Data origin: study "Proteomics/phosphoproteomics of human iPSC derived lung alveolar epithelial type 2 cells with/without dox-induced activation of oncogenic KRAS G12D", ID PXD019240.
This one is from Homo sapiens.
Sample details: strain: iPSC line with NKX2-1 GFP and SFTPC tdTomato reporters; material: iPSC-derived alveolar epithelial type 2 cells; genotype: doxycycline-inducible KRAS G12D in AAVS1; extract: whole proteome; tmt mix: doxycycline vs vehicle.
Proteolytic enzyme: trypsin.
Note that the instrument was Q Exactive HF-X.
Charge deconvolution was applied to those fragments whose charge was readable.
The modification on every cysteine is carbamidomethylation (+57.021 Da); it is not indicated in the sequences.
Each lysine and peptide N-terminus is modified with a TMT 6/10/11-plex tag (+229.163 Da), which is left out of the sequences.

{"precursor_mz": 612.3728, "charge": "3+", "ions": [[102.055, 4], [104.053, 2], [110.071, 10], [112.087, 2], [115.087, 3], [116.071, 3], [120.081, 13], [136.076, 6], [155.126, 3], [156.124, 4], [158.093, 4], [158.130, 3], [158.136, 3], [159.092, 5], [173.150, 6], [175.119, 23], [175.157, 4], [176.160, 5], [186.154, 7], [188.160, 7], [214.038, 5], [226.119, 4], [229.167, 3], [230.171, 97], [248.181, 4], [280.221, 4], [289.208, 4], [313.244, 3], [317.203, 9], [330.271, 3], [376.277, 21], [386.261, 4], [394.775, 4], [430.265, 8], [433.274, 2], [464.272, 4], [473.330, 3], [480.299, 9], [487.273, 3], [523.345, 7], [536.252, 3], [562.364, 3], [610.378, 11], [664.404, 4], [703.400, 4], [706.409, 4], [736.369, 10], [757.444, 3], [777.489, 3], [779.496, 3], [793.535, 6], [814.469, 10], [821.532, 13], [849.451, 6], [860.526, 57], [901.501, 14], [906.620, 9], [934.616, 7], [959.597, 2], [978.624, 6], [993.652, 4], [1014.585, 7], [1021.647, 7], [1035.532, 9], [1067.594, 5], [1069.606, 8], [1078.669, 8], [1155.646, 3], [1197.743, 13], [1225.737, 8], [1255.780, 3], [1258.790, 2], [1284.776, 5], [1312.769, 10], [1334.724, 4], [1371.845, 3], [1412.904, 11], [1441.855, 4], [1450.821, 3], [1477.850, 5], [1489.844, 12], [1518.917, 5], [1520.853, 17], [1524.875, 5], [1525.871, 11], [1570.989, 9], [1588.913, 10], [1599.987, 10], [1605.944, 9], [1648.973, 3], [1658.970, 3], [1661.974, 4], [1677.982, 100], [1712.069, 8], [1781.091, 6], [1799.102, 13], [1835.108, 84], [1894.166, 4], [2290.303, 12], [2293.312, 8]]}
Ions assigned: 376.277: y(1) +K, 523.345: y(2) +F, 610.378: y(3) +S, 757.444: y(4) +F, 814.469: y(5) +G, 901.501: y(6) +S, 1014.585: y(7) +L, 1371.845: y(8) +K, 1518.917: y(9) +F, 317.203: b(1) +S, 464.272: b(2) +F, 821.532: b(3) +K, 934.616: b(4) +L, 1021.647: b(5) +S, 1078.669: b(6) +G, 1225.737: b(7) +F, 1312.769: b(8) +S, 289.208: a(1), 793.535: a(3), 906.620: a(4), 993.652: a(5), 1197.743: a(7), 1284.776: a(8), 1835.108: prec, 120.081: imm F, 230.171: whole tag
Peptide call: SFKLSGFSFK, probability 99%
PTMs: only the fixed ones
Formula: C80[13C]12H142N15[15N]3O20
Calculated monoisotopic mass: 1834.0961 Da
Precursor mass error: +0.2 ppm
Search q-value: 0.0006
Protein match: Myristoylated alanine-rich C-kinase substrate (MARCKS, P29966)
Location: 163-172
Organism: Homo sapiens